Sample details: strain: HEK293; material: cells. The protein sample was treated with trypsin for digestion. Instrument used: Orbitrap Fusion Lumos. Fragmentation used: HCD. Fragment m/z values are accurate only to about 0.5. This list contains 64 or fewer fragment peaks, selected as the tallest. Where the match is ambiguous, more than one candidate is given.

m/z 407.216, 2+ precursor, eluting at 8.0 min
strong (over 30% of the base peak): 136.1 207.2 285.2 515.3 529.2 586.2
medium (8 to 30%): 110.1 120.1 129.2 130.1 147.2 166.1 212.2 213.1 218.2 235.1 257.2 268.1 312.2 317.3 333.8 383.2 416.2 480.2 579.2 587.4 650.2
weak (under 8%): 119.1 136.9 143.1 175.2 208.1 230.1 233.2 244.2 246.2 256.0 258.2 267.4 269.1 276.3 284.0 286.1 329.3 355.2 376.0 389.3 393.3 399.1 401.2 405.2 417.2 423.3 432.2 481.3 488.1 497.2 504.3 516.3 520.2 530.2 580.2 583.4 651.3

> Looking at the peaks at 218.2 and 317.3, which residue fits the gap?
The difference is 99.1, which corresponds to valine (V), residue mass 99.1.

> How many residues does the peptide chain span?
A total of 7 residues.

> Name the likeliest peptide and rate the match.
FHPDVAK [99%]

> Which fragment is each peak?
m/z 147.2: y1+
m/z 218.2: y2+
m/z 317.3: y3+
m/z 529.2: y5+
m/z 333.8: y6++
m/z 285.2: b2+
m/z 497.2: b4+
m/z 129.2: y1-H2O+
m/z 257.2: a2+
m/z 110.1: immonium H
m/z 530.2: y5+ isotope

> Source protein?
Kinesin light chain 2 (KLC2, Q9H0B6, Homo sapiens), residues 319 to 325.

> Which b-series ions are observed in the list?
b2 and b4.

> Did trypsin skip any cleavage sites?
Zero missed sites.

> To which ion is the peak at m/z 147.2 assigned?
m/z 147.2 is due to y1+, that is, the last residue (K), charge 1+.